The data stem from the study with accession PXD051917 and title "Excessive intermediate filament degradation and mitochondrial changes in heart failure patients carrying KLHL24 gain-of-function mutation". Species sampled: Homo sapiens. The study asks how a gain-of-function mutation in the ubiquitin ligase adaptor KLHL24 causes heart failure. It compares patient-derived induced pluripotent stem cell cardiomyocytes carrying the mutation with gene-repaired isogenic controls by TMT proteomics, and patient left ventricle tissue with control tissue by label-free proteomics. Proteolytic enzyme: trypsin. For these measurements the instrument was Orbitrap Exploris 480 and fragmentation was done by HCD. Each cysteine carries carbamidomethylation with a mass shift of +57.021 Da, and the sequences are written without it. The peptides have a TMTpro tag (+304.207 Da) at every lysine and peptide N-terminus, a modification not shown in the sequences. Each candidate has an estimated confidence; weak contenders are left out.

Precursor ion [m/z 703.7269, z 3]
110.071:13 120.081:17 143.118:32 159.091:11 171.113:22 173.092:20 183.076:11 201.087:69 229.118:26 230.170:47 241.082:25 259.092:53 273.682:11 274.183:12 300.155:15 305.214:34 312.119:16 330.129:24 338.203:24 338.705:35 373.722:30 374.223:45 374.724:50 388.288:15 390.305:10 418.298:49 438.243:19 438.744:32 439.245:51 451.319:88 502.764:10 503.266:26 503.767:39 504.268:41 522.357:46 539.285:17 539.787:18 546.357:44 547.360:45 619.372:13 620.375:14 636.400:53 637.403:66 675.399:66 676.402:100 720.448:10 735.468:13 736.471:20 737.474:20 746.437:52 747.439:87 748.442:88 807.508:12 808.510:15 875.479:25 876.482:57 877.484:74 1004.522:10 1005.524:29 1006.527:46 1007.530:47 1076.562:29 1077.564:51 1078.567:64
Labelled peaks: 451.319: y1, 675.399: b3, 636.400: y3, 746.437: b4, 418.298: b1, 522.357: y2, 546.357: b2, 305.214: tag ion, 875.479: b5, 330.129: internal EAE, 312.119: internal EAE-H2O, 300.155: internal EAV, 735.468: y4, 619.372: y3-NH3, 390.305: a1, 1004.522: b6
Interpretation: LQEAEEAVEAVNAK (prob. 99%)
Modified residues: only the fixed ones; Precursor mass error: -1.0 ppm; Share of listed intensity explained: 25%; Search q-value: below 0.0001; Source protein: Myosin-7 (MYH7, P12883); Residues: 1397-1410; Protein's organism: Homo sapiens; Measured neutral mass: 2108.159 Da; Residues whose order the peaks leave open: A7-A10